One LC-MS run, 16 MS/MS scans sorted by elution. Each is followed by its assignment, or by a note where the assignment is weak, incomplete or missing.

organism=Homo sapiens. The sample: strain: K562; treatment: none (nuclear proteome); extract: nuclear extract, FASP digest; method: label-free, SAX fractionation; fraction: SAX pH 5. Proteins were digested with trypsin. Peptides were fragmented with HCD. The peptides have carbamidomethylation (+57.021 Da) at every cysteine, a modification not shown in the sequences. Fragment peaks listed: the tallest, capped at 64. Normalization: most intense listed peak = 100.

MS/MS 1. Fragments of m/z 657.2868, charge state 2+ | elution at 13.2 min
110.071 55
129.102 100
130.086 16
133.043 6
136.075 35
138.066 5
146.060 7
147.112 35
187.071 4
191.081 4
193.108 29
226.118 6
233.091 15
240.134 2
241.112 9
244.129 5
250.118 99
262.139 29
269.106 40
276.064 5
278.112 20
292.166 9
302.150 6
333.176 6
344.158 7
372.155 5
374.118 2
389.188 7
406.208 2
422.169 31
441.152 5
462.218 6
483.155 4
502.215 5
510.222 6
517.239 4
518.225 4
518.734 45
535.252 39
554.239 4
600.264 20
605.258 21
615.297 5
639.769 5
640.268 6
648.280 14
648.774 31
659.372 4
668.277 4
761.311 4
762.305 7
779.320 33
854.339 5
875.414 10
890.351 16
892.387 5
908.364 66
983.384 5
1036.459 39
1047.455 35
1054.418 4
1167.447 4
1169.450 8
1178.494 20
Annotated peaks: 147.11 y1 | 262.14 y2 | 422.17 y3 | 908.36 y7 | 1036.46 y8 | 518.73 y8++ | 600.26 y9++ | 278.11 b2 | 406.21 b3 | 535.25 b4 | 779.32 b6 | 129.10 y1-H2O | 130.09 y1-NH3 | 244.13 y2-H2O | 890.35 y7-H2O | 510.22 y8-NH3++ | 517.24 b4-H2O | 518.23 b4-NH3 | 761.31 b6-H2O | 250.12 a2 | 648.28 p-H2O++ | 648.77 p-NH3++ | 276.06 int. CD | 292.17 int. YK | 374.12 int. EED | 502.22 int. KEED | 133.04 Imm-C(cam) | 136.08 Imm-Y
Proposed peptide: NYKEEDICDK (very high, 99%)
Observed mass: 1312.559 Da
Residues whose order the peaks leave open: E5-D6

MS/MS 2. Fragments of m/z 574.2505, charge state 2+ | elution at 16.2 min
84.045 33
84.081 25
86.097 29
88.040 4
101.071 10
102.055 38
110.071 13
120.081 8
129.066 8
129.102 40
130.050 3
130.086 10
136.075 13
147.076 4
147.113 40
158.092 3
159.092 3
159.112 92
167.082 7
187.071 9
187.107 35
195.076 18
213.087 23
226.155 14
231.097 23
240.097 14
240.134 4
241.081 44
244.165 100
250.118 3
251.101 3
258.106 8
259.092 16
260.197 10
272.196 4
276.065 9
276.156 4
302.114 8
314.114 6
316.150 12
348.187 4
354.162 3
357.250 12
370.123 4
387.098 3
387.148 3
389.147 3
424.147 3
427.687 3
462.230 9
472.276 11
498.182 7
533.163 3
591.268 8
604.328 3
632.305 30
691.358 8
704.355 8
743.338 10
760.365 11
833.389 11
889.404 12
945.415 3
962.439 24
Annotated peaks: 147.11 y1 | 244.17 y2 | 357.25 y3 | 472.28 y4 | 632.31 y5 | 760.37 y6 | 889.40 y7 | 259.09 b2 | 129.10 y1-H2O | 130.09 y1-NH3 | 226.16 y2-H2O | 743.34 y6-NH3 | 241.08 b2-H2O | 370.12 b3-H2O | 498.18 b4-H2O | 102.06 a1 | 231.10 a2 | 240.10 int. EQ-H2O | 258.11 int. EQ | 276.07 int. CD | 387.15 int. EEQ | 389.15 int. CDL | 533.16 int. EQCD | 84.05 Imm-E-H2O | 84.08 Imm-K-NH3 | 86.10 Imm-L/I | 88.04 Imm-D | 101.07 Imm-Q
Proposed peptide: EEEQCDLPK (very high, 99%)
Observed mass: 1146.486 Da
Residues whose order the peaks leave open: none

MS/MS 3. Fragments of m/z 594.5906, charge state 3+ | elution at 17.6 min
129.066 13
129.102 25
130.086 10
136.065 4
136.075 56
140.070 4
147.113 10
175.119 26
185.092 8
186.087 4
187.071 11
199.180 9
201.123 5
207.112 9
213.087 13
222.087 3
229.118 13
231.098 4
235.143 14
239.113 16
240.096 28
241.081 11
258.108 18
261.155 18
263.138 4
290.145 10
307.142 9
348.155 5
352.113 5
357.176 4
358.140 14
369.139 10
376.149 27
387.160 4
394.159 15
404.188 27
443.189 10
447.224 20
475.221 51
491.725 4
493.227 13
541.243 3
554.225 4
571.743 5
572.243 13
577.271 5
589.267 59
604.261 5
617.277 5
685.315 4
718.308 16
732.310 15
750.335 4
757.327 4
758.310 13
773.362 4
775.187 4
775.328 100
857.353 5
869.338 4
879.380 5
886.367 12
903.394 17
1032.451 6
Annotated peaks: 175.12 y1 | 290.15 y2 | 404.19 y3 | 475.22 y4 | 589.27 y5 | 718.31 y6 | 775.33 y7 | 903.39 y8 | 231.10 b2 | 394.16 b3 | 493.23 b4 | 750.34 b6 | 879.38 b7 | 387.16 y3-NH3 | 572.24 y5-NH3 | 757.33 y7-H2O | 758.31 y7-NH3 | 886.37 y8-NH3 | 443.19 y8-H2O++ | 571.74 y10-H2O++ | 213.09 b2-H2O | 376.15 b3-H2O | 604.26 b5-H2O | 732.31 b6-H2O | 186.09 int. QG | 187.07 int. GE | 201.12 int. VE-CO | 229.12 int. VE | 235.14 int. YV-CO | 240.10 int. EQ-H2O | 258.11 int. EQ | 263.14 int. YV | 357.18 int. VEQ | 136.08 Imm-Y
Proposed peptide: ETYVEQEQGENANDR (very high, 99%)
Observed mass: 1780.750 Da
Residues whose order the peaks leave open: E1-T2, E5-Q6

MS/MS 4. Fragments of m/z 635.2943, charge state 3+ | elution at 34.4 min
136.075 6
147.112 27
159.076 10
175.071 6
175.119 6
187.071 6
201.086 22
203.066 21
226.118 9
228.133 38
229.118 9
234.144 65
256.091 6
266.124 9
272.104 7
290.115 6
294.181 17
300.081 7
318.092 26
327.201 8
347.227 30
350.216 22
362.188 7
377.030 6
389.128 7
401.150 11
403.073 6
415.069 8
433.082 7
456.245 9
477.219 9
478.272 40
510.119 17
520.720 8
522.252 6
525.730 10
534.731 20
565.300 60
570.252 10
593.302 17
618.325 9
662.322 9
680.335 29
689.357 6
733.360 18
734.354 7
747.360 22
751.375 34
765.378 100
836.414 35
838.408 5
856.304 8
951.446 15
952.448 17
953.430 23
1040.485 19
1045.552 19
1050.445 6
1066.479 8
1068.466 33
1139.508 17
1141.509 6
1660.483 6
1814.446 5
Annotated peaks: 147.11 y1 | 234.14 y2 | 347.23 y3 | 565.30 y5 | 765.38 y7 | 836.41 y8 | 951.45 y9 | 1066.48 y10 | 350.22 b3 | 478.27 b4 | 593.30 b5 | 680.34 b6 | 751.38 b7 | 838.41 b8 | 953.43 b9 | 477.22 b9++ | 1068.47 b10 | 534.73 b10++ | 1139.51 b11 | 570.25 b11++ | 618.33 y6-H2O | 747.36 y7-H2O | 662.32 b6-H2O | 733.36 b7-H2O | 734.35 b7-NH3 | 1050.45 b10-H2O | 525.73 b10-H2O++ | 159.08 int. SA | 175.07 int. N[+0.9840]S-CO | 187.07 int. DA | 201.09 int. AE | 203.07 int. N[+0.9840]S | 266.12 int. HQ | 272.10 int. ASM-H2O | 290.12 int. ASM | 300.08 int. SDD-H2O | 318.09 int. SDD | 389.13 int. ASDD | 952.45 y9 iso1
Proposed peptide: LVHQN[+0.9840]SASDDAEASMISK (moderate, 65%) or LVHQ[+0.9840]NSASDDAEASMISK (very low, 30%)
Observed mass: 1902.861 Da

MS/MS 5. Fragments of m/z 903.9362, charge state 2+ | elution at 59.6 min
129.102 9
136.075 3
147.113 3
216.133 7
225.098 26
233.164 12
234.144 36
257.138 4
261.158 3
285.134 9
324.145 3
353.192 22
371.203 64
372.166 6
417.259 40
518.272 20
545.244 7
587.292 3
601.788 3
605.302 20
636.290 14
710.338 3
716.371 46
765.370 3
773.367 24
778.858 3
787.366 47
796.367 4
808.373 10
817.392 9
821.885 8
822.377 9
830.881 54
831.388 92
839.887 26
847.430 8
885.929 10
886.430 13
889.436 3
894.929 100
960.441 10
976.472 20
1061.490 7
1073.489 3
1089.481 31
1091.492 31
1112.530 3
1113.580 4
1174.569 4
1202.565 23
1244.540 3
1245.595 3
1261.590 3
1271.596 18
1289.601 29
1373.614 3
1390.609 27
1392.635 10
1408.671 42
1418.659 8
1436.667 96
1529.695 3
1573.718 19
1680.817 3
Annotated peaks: 147.11 y1 | 234.14 y2 | 371.20 y3 | 518.27 y4 | 605.30 y5 | 847.43 y7 | 976.47 y8 | 1091.49 y9 | 1390.61 y12 | 261.16 b2 | 417.26 b3 | 716.37 b6 | 960.44 b8 | 1089.48 b9 | 545.24 b9++ | 1202.57 b10 | 601.79 b10++ | 1289.60 b11 | 1436.67 b12 | 1573.72 b13 | 787.37 b13++ | 830.88 b14++ | 129.10 y1-H2O | 216.13 y2-H2O | 353.19 y3-H2O | 587.29 y5-H2O | 1073.49 y9-H2O | 1529.70 y13-NH3 | 1271.60 b11-H2O | 1418.66 b12-H2O | 778.86 b13-NH3++ | 233.16 a2 | 1061.49 a9 | 1174.57 a10 | 1408.67 a12 | 894.93 p-H2O++ | 225.10 int. HS | 257.14 int. FH-CO | 285.13 int. FH | 372.17 int. SFH | 831.39 b14++ iso1
Proposed peptide: FLRPSDDEELSFHSK (very high, 99%)
Observed mass: 1805.858 Da
Residues whose order the peaks leave open: F1-L2, P4-D6

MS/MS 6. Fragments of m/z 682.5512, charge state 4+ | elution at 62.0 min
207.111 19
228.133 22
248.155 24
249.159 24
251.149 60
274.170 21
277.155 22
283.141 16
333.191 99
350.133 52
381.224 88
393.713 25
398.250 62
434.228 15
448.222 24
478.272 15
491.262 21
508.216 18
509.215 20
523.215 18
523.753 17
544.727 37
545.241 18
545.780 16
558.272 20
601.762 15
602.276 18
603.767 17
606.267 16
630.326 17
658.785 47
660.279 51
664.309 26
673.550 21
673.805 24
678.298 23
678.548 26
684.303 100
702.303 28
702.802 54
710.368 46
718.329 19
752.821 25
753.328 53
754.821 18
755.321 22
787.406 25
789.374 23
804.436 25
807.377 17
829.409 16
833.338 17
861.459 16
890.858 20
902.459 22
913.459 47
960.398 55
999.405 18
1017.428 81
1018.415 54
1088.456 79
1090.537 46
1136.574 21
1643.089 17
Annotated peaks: 523.22 y4 | 660.28 y5 | 960.40 y7 | 1017.43 y8 | 509.22 y8++ | 1088.46 y9 | 544.73 y9++ | 658.79 y11++ | 702.30 y12++ | 752.82 y13++ | 398.25 b3 | 248.16 b4++ | 804.44 b7 | 861.46 b8 | 999.41 y8-H2O | 381.22 b3-NH3 | 478.27 b4-NH3 | 787.41 b7-NH3 | 393.71 b7-H2O++ | 523.75 b10-NH3++ | 603.77 b11-NH3++ | 754.82 b14-H2O++ | 755.32 b14-NH3++ | 678.30 p-NH3++++ | 678.55 p-NH3++++ iso1
Proposed peptide: QIRPPPDGSDCTSDLAGWNHCTDK (very high, 99%)
Observed mass: 2726.176 Da
Residues whose order the peaks leave open: Q1-R3, P5-D7, S9-C11, D14-L15, W18-N19, C21-K24

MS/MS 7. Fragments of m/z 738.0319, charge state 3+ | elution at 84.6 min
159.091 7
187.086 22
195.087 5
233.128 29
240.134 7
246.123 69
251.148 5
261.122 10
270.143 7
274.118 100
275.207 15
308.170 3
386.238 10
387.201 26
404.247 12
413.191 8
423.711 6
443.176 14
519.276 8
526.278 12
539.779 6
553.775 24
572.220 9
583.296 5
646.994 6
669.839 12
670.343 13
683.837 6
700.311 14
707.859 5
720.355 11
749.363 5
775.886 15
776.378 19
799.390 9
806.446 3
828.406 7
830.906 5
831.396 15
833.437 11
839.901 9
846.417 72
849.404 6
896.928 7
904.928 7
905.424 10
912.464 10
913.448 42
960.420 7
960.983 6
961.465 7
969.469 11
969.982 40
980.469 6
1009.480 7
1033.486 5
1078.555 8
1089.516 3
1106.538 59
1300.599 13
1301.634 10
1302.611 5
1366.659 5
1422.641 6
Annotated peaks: 275.21 y2 | 404.25 y3 | 519.28 y4 | 749.36 y6 | 846.42 y7 | 423.71 y7++ | 1009.48 y8 | 1300.60 y11 | 775.89 y13++ | 839.90 y14++ | 913.45 y15++ | 969.98 y16++ | 646.99 y16+++ | 274.12 b2 | 387.20 b3 | 799.39 b6 | 912.46 b7 | 1106.54 b9 | 553.78 b9++ | 1366.66 b11 | 683.84 b11++ | 904.93 b15++ | 1033.49 b17++ | 386.24 y3-H2O | 828.41 y7-H2O | 830.91 y14-H2O++ | 831.40 y14-NH3++ | 960.98 y16-H2O++ | 961.47 y16-NH3++ | 1089.52 b9-NH3 | 960.42 b16-H2O++ | 246.12 a2 | 1078.56 a9 | 195.09 int. GH | 233.13 int. PY-CO | 251.15 int. HI | 261.12 int. PY | 308.17 int. HIG | 413.19 int. FQH | 443.18 int. PTED | 526.28 int. LFQH | 572.22 int. PTEDE | 700.31 int. PTEDEK | 159.09 Imm-W | 905.42 b15++ iso1
Proposed peptide: SWLFQHIGHPYPTEDEKK (very high, 99%)
Observed mass: 2211.074 Da
Residues whose order the peaks leave open: S1-W2, G8-H9, T13-E14

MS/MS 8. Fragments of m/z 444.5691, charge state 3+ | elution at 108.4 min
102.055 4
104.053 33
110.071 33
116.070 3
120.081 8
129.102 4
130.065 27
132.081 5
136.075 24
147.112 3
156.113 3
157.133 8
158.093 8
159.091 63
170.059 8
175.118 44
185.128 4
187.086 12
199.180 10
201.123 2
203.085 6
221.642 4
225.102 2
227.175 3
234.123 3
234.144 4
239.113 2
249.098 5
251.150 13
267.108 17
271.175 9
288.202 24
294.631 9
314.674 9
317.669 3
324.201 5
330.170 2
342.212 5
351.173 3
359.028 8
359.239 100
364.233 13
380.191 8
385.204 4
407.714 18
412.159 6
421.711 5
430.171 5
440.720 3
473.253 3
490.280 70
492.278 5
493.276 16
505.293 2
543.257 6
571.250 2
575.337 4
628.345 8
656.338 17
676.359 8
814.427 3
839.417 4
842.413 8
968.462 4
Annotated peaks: 175.12 y1 | 288.20 y2 | 359.24 y3 | 490.28 y4 | 676.36 y5 | 839.42 y6 | 968.46 y7 | 227.18 b2 | 364.23 b3 | 493.28 b4 | 656.34 b5 | 842.41 b6 | 421.71 b6++ | 158.09 y1-NH3 | 271.18 y2-NH3 | 342.21 y3-NH3 | 473.25 y4-NH3 | 330.17 y5-NH3++ | 199.18 a2 | 628.35 a5 | 814.43 a6 | 157.13 int. AL-CO | 185.13 int. AL | 203.09 int. MA | 239.11 int. HE-CO | 249.10 int. HE-H2O | 251.15 int. LH | 267.11 int. HE | 380.19 int. LHE | 412.16 int. HEY-H2O | 430.17 int. HEY | 543.26 int. LHEY | 102.06 Imm-E | 104.05 Imm-M | 110.07 Imm-H | 136.08 Imm-Y | 159.09 Imm-W
Proposed peptide: LLHEYWMALR (very high, 99%)
Observed mass: 1330.685 Da
Residues whose order the peaks leave open: none

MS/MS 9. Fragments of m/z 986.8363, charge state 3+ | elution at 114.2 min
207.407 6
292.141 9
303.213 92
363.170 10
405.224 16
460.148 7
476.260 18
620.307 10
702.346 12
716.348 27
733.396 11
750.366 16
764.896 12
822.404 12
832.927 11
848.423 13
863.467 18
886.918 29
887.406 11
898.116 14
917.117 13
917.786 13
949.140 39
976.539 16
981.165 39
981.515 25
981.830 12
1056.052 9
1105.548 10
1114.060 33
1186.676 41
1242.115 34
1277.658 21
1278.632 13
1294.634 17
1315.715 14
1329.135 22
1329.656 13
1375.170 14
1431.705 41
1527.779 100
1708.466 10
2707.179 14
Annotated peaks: 303.21 y2 | 750.37 y7 | 863.47 y8 | 976.54 y9 | 1186.68 y11 | 1315.72 y12 | 1527.78 y14 | 832.93 y15++ | 1056.05 y19++ | 1242.12 y23++ | 1277.66 y24++ | 949.14 y27+++ | 405.22 b4 | 476.26 b5 | 620.31 b7 | 733.40 b8 | 848.42 b9 | 1294.63 b13 | 1431.71 b14 | 716.35 b14++ | 764.90 b15++ | 822.40 b16++ | 886.92 b17++ | 981.17 p-NH3+++ | 292.14 int. PGH
Proposed peptide: LPGHAGSIN[+0.9840]EVAFHPDEPIIISASSDKR (very high, 99%)
Observed mass: 2957.487 Da
Residues whose order the peaks leave open: P2-H4, G6-S7, E10-F13, P18-I19, S22-D26, K27-R28

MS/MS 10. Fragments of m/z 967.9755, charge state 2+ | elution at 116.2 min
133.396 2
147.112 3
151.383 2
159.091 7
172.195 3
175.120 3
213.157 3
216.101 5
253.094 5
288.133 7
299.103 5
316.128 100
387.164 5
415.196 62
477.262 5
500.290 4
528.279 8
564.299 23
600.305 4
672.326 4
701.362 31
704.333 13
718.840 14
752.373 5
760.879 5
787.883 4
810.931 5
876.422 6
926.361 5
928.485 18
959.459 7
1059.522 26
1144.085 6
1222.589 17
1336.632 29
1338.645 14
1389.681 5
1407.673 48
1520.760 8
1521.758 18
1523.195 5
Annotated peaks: 147.11 y1 | 477.26 y5 | 564.30 y6 | 701.36 y7 | 928.49 y9 | 1059.52 y10 | 1222.59 y11 | 1336.63 y12 | 1407.67 y13 | 704.33 y13++ | 1520.76 y14 | 760.88 y14++ | 316.13 b2 | 415.20 b3 | 528.28 b4 | 876.42 b7 | 752.37 y14-NH3++ | 288.13 a2 | 959.46 p-NH3++ | 159.09 Imm-W
Proposed peptide: WEVIANYMNIHSSSGVK (very high, 99%)
Observed mass: 1933.936 Da
Residues whose order the peaks leave open: W1-E2, N9-I10, S13-V16

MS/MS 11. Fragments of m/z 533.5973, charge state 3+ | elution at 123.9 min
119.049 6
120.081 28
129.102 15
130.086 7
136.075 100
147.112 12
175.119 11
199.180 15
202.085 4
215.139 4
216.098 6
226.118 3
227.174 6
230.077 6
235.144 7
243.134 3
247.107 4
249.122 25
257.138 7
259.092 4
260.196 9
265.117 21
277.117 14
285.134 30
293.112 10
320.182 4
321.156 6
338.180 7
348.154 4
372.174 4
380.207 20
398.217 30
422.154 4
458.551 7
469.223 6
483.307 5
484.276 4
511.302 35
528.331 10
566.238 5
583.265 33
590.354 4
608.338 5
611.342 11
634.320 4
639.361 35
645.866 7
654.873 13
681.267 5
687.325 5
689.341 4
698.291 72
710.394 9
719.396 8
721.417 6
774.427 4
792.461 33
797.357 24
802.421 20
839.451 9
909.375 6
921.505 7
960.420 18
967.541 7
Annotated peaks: 175.12 y1 | 338.18 y2 | 469.22 y3 | 583.27 y4 | 698.29 y5 | 797.36 y6 | 960.42 y7 | 285.13 b2 | 398.22 b3 | 511.30 b4 | 639.36 b5 | 320.18 b5++ | 802.42 b6 | 321.16 y2-NH3 | 566.24 y4-NH3 | 681.27 y5-NH3 | 380.21 b3-H2O | 257.14 a2 | 483.31 a4 | 774.43 a6 | 199.18 int. II-CO | 227.17 int. II | 230.08 int. DN | 120.08 Imm-F | 136.08 Imm-Y
Proposed peptide: HFIIQYVDNMYR (very high, 99%)
Observed mass: 1597.770 Da
Residues whose order the peaks leave open: H1-F2

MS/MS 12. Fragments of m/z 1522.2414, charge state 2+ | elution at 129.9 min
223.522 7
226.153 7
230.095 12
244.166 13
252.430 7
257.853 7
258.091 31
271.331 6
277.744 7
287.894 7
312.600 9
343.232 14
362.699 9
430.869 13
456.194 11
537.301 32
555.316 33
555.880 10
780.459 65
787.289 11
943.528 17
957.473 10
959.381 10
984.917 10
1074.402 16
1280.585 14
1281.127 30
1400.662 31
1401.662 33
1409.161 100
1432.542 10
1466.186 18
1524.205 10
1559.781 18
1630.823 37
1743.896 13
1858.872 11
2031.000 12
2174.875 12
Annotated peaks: 244.17 y2 | 343.23 y3 | 555.32 y5 | 780.46 y7 | 943.53 y8 | 1559.78 y14 | 1630.82 y15 | 1743.90 y16 | 2031.00 y19 | 1409.16 y26++ | 1400.66 b26++ | 226.15 y2-H2O | 537.30 y5-H2O | 230.10 int. PC-CO | 258.09 int. PC | 456.19 int. PCPT
Proposed peptide: ILPCPTSEDTADLAGCSLQAYPKPDVPK (high, 90%)
Observed mass: 3042.468 Da
Residues whose order the peaks leave open: P3-D9, T10-D12, G15-A20, P22-K23, P24-D25, P27-K28

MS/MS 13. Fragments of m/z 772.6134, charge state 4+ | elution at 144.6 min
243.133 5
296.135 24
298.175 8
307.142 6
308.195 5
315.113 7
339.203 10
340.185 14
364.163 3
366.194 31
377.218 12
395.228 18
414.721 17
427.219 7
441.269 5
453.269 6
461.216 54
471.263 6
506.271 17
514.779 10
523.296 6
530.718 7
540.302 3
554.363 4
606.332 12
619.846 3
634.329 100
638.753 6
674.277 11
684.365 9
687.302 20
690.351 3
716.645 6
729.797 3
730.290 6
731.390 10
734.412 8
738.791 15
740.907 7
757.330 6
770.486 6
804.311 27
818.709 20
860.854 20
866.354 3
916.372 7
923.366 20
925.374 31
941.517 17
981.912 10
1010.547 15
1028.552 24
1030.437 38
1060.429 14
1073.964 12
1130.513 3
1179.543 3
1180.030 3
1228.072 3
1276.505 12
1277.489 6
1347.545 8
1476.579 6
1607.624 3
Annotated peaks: 307.14 y2 | 364.16 y3 | 461.22 y4 | 866.35 y8 | 923.37 y9 | 1060.43 y10 | 530.72 y10++ | 1276.51 y12 | 638.75 y12++ | 1347.55 y13 | 674.28 y13++ | 1476.58 y14 | 738.79 y14++ | 1607.62 y15 | 804.31 y15++ | 860.85 y16++ | 925.37 y17++ | 981.91 y18++ | 1030.44 y19++ | 687.30 y19+++ | 1073.96 y20++ | 1130.51 y21++ | 818.71 y23+++ | 296.14 b3 | 506.27 b5 | 634.33 b6 | 731.39 b7 | 366.19 b7++ | 414.72 b8++ | 941.52 b9 | 471.26 b9++ | 1028.55 b10 | 514.78 b10++ | 619.85 b12++ | 684.37 b13++ | 740.91 b14++ | 729.80 y14-H2O++ | 730.29 y14-NH3++ | 916.37 y17-H2O++ | 1010.55 b10-H2O | 606.33 a6 | 243.13 int. LE | 298.18 int. PLS | 308.20 int. PPL | 315.11 int. PGC | 339.20 int. PLQ | 340.19 int. PLE | 395.23 int. PPLS | 427.22 int. SPLE | 453.27 int. PLEL
Proposed peptide: TGHPLQPPLSPLELMEASEHGGCSTPGCK (very high, 99%)
Observed mass: 3086.424 Da
Residues whose order the peaks leave open: T1-H3, P4-L5, S18-E19, G22-T25, C28-K29

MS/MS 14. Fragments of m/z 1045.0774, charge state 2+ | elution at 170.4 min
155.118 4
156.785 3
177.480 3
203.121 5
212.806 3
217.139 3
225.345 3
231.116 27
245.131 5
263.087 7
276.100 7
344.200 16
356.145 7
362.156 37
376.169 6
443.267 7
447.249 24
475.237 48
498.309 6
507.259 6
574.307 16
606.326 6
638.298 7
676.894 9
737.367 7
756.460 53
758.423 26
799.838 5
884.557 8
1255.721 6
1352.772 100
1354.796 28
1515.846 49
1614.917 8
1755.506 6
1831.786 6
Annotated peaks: 447.25 y4 | 756.46 y7 | 884.56 y8 | 1255.72 y11 | 1352.77 y12 | 676.89 y12++ | 1515.85 y13 | 758.42 y13++ | 1614.92 y14 | 231.12 b2 | 362.16 b3 | 475.24 b4 | 574.31 b5 | 737.37 b6 | 203.12 a2 | 217.14 int. ML-CO | 245.13 int. ML | 263.09 int. MM | 344.20 int. MLV | 356.15 int. PEE | 376.17 int. MML | 507.26 int. MLVY
Proposed peptide: VMMLVYPEELKPVLTQAK (very high, 99%)
Observed mass: 2088.140 Da
Residues whose order the peaks leave open: V1-M2, E8-L10, P12-L14, T15-K18

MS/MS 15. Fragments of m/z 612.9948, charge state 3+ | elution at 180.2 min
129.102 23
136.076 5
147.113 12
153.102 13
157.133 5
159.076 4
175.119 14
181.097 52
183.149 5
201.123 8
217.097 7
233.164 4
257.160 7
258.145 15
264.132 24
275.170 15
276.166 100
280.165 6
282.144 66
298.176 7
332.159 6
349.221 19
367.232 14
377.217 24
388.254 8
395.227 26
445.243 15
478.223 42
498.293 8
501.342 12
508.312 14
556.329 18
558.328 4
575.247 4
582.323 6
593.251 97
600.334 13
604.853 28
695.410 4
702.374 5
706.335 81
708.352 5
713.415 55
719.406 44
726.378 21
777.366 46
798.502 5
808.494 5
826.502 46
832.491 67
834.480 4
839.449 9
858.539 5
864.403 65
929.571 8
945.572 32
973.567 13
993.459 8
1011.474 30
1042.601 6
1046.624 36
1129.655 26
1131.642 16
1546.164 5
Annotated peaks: 175.12 y1 | 276.17 y2 | 478.22 y4 | 593.25 y5 | 706.34 y6 | 777.37 y7 | 864.40 y8 | 1011.47 y9 | 600.33 b6 | 713.42 b7 | 826.50 b8 | 973.57 b9 | 1131.64 b11 | 993.46 y9-H2O | 582.32 b6-H2O | 695.41 b7-H2O | 808.49 b8-H2O | 798.50 a8 | 945.57 a9 | 159.08 int. SA | 201.12 int. LS | 280.17 int. SPL-H2O | 298.18 int. SPL | 498.29 int. PLSSI
Proposed peptide: KSPLSSILFSALDSDTR (very high, 99%)
Observed mass: 1835.963 Da
Residues whose order the peaks leave open: K1-S6, S14-D15

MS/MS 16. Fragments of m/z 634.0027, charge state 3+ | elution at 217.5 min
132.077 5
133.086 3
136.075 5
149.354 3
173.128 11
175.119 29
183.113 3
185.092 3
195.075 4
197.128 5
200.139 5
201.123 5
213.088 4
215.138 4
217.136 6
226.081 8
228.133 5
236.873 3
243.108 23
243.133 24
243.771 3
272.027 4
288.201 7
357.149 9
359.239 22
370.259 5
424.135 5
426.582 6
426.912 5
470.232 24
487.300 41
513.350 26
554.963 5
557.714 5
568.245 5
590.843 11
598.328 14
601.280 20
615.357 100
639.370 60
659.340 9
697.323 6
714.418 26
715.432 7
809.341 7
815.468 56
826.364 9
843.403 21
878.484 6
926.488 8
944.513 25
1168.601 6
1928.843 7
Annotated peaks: 175.12 y1 | 288.20 y2 | 359.24 y3 | 487.30 y4 | 615.36 y5 | 714.42 y6 | 815.47 y7 | 944.51 y8 | 243.11 b2 | 357.15 b3 | 470.23 b4 | 601.28 b5 | 843.40 b7 | 598.33 y5-NH3 | 926.49 y8-H2O | 226.08 b2-NH3 | 697.32 b6-NH3 | 826.36 b7-NH3 | 173.13 int. TV-CO | 183.11 int. TV-H2O | 200.14 int. NL-CO | 201.12 int. TV | 215.14 int. LE-CO | 228.13 int. NL | 243.13 int. LE
Proposed peptide: NQNLMLELETVQQALR (very high, 99%)
Observed mass: 1898.986 Da
Residues whose order the peaks leave open: N1-Q2, L6-E7